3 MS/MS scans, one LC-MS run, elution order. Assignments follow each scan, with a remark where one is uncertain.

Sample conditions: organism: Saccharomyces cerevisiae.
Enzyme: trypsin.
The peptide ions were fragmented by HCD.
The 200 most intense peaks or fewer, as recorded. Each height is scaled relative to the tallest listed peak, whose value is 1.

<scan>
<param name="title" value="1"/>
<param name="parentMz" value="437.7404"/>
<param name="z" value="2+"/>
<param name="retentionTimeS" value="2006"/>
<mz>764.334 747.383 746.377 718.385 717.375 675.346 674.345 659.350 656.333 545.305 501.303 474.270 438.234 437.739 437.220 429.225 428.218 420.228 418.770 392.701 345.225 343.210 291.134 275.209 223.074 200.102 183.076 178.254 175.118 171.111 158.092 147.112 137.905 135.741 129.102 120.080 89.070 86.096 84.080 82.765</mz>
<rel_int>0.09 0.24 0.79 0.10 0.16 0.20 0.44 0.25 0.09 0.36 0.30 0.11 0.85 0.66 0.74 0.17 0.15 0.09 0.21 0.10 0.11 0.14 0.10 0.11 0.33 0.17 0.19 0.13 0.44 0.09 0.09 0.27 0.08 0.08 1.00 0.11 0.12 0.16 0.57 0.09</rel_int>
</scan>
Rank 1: KSNAELGR
Reliability: 98%
Alternative assignments: none close
Modified residues: none; Precursor neutral mass: 873.466 Da
Assigned peaks: y(1) +R (175.118), y(3) +LG (345.225), y(4) +E (474.270), y(5) +A (545.305), y(6) +N (659.350), y(7) +S (746.377), y(1)-NH3 (158.092), p-NH3++ (429.225), p++ (437.739), immonium K-NH3 (84.080), immonium L/I (86.096), y(7) 13C (747.383)

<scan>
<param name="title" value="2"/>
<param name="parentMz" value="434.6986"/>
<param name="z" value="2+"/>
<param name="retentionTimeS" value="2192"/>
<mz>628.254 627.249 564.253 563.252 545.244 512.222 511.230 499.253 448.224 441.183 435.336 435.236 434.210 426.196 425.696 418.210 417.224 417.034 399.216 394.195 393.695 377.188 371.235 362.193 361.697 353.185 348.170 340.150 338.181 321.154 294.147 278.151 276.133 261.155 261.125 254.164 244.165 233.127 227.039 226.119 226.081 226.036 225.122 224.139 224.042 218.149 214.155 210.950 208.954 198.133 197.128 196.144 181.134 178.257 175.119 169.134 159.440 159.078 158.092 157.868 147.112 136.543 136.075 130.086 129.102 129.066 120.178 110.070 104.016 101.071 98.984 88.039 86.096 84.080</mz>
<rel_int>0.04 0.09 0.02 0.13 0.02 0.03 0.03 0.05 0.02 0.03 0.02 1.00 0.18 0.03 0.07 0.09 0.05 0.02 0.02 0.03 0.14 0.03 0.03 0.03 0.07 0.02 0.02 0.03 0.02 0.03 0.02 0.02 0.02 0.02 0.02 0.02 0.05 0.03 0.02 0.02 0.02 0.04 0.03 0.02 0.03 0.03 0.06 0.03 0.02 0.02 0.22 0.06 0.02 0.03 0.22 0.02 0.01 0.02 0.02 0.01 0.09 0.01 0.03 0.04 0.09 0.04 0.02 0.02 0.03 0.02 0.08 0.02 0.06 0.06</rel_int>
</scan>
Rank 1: QIDAM[+15.9949]M[+15.9949]K
Reliability: 95%
Alternative assignments: none close
Modified residues: oxidation on M5 and oxidation on M6; Precursor neutral mass: 867.383 Da
Assigned peaks: y(1) +K (147.112), y(2) +M[+15.9949] (294.147), y(3) +M[+15.9949] (441.183), y(4) +A (512.222), y(5) +D (627.249), y(1)-H2O (129.102), y(1)-NH3 (130.086), y(3)-CH4SO (377.188), y(4)-CH4SO (448.224), y(5)-CH4SO (563.252), b(2)-H2O (224.139), b(2)-NH3 (225.122), b(3)-NH3 (340.150), a(1) (101.071), a(2) (214.155), p-H2O++ (425.696), immonium K-NH3 (84.080), immonium L/I (86.096), immonium D (88.039), p-H2O++ 13C (426.196), y(5)-CH4SO 13C (564.253), y(5) 13C (628.254)

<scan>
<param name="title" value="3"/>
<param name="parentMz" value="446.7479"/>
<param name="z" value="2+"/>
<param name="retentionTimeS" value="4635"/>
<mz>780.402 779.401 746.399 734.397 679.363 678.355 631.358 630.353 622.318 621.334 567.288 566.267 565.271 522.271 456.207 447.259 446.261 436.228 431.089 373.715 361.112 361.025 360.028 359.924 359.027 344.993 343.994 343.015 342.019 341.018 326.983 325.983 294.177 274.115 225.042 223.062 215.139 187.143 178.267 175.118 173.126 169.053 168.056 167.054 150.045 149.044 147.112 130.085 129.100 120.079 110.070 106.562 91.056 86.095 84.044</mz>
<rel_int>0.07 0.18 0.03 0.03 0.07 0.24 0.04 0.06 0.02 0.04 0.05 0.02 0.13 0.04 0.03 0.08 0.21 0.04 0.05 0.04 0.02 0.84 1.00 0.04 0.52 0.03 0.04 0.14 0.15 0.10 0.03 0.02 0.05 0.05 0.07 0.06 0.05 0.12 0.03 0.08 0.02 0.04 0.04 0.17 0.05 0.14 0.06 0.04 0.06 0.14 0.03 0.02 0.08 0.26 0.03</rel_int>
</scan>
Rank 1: ITIENFR
Reliability: 80%
Alternative assignments: none of these 20%
Precursor neutral mass: 891.481 Da
Assigned peaks: y(1) +R (175.118), y(3) +NF (436.228), y(4) +E (565.271), y(5) +I (678.355), y(6) +T (779.401), b(2) +IT (215.139), a(2) (187.143), immonium E-H2O (84.044), immonium L/I (86.095), immonium F (120.079), y(5) 13C (679.363), y(6) 13C (780.402)